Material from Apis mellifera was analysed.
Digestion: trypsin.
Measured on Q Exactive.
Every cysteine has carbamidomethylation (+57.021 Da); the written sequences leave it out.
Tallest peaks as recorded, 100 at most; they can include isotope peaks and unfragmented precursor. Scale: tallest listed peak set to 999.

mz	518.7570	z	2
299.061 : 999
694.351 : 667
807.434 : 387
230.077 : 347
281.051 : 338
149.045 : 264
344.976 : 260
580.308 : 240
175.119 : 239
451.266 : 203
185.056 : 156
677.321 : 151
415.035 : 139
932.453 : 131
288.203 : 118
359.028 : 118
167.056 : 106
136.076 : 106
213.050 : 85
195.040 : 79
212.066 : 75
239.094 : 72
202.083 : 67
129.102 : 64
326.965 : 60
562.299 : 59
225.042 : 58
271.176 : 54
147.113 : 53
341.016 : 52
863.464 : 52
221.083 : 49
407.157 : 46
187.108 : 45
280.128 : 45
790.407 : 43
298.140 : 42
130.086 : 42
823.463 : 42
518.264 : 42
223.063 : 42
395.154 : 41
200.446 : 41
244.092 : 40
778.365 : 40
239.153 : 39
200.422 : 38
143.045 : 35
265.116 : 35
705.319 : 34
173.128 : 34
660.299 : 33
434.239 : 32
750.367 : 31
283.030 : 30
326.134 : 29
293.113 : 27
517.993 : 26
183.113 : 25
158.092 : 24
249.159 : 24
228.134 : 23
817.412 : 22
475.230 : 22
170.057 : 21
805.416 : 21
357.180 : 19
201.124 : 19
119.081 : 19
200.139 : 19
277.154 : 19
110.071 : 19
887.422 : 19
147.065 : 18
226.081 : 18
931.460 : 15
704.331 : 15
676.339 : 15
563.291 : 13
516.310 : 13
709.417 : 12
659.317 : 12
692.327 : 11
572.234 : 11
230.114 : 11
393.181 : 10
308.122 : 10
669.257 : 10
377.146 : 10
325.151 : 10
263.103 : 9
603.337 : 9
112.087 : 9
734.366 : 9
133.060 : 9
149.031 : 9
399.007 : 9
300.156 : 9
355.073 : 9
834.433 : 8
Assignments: {"112.087": "R-NH3 immonium", "136.076": "Y immonium", "158.092": "y1-NH3", "175.119": "y1", "200.139": "internal-NL-CO", "202.083": "a2", "212.066": "b2-H2O", "213.050": "b2-NH3", "226.081": "internal-NE-H2O", "228.134": "internal-NL", "230.077": "b2", "244.092": "internal-NE", "249.159": "internal-YI-CO", "265.116": "internal-EY-CO", "271.176": "y2-NH3", "277.154": "internal-YI", "288.203": "y2", "293.113": "internal-EY", "325.151": "b3-H2O", "326.134": "b3-NH3", "407.157": "internal-NEY", "434.239": "y3-NH3", "451.266": "y3", "562.299": "y4-H2O", "580.308": "y4", "676.339": "y5-H2O", "677.321": "y5-NH3", "694.351": "y5", "790.407": "y6-NH3", "807.434": "y6"}
Proposed peptide: DNLNEYIR, 99%
PTMs: none | Elemental formula: C44H69N13O16 | Monoisotopic mass: 1035.4985 Da | Mass error: +0.9 ppm | Share of listed intensity explained: 43% | Cleavages seen: 6 of 7 | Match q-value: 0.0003 | Source protein: Carboxylic ester hydrolase (LOC409173, A0A7M7R6Q8) | Protein's organism: Apis mellifera | Stretches of unproven order: D1-N2